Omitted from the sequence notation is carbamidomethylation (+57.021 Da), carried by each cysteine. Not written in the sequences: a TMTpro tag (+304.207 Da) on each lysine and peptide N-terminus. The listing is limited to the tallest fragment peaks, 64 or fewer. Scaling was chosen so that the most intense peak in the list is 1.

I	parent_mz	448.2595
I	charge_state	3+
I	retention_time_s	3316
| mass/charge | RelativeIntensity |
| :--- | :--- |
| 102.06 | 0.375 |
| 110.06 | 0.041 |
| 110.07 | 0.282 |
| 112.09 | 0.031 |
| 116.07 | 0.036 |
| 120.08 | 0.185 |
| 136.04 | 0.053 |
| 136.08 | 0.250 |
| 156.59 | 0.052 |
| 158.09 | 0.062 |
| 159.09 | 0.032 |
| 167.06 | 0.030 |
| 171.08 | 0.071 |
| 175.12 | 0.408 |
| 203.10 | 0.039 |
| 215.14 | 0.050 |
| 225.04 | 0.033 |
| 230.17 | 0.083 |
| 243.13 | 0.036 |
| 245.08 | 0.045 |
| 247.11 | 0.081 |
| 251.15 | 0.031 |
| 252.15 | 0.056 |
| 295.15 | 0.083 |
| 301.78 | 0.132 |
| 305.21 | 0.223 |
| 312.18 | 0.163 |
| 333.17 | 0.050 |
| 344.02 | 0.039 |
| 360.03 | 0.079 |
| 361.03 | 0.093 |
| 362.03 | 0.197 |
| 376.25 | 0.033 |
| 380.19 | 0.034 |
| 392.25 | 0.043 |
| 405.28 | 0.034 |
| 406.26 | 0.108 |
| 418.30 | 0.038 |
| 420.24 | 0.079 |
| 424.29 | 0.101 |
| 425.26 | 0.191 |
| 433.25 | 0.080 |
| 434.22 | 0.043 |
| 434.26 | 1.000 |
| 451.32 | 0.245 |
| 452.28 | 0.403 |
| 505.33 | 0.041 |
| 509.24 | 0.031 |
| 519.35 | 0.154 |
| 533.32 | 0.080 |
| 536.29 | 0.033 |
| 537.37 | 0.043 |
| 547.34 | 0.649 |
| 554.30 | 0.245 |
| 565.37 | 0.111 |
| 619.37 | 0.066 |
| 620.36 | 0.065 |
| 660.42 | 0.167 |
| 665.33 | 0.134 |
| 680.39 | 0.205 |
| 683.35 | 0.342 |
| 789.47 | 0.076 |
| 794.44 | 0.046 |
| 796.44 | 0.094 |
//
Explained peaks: 175.12 = y1 +R | 312.18 = y2 +H | 156.59 = y2^2 | 425.26 = y3 +I | 554.30 = y4 +E | 683.35 = y5 +E | 796.44 = y6 +L | 434.26 = b1 +E | 547.34 = b2 +I | 660.42 = b3 +L | 789.47 = b4 +E | 158.09 = y1-NH3 | 295.15 = y2-NH3 | 536.29 = y4-H2O | 665.33 = y5-H2O | 333.17 = y5-H2O^2 | 406.26 = a1 | 519.35 = a2 | 215.14 = internal LE-CO | 243.13 = internal LE | 251.15 = internal IH | 380.19 = internal EIH | 509.24 = internal EEIH | 102.06 = imm E | 110.07 = imm H | 112.09 = imm R-NH3 | 305.21 = tag ion
Top hit: EILEEIHR, 99%
Molecular formula: C53[13C]7H100N14[15N]2O18 | Monoisotopic mass: 1341.7577 Da | Bond coverage: 7 of 7

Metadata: Species of origin: Arabidopsis thaliana. Recorded for this sample: material: seedlings; medium: MS solid medium. Proteins were proteolysed with trypsin. Spectra were acquired by HCD fragmentation; the instrument was Q Exactive HF.